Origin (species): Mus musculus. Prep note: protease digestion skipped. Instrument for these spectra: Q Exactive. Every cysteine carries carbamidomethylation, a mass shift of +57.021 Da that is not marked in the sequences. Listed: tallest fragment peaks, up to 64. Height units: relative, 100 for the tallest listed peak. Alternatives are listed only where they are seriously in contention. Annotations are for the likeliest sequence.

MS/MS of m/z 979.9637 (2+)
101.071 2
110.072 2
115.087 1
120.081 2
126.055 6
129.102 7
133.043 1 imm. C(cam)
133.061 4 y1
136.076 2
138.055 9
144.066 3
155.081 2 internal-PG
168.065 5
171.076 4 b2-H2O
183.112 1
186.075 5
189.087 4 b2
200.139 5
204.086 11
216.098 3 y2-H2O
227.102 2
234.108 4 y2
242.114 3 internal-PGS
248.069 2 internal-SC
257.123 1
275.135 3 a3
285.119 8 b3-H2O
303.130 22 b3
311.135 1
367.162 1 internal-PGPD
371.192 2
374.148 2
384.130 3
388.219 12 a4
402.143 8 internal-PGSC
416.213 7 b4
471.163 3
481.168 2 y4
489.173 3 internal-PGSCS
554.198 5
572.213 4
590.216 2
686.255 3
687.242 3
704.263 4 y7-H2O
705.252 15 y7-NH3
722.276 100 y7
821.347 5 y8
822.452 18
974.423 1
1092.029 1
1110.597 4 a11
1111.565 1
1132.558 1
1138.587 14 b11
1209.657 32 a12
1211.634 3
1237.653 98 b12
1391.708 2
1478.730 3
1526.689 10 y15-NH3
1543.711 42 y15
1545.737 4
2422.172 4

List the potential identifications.
STNIPGPDRTVVPGSCSTN
Conf.: secure

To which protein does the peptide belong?
Small proline-rich protein 3 (Sprr3, O09116), residues 115 to 133.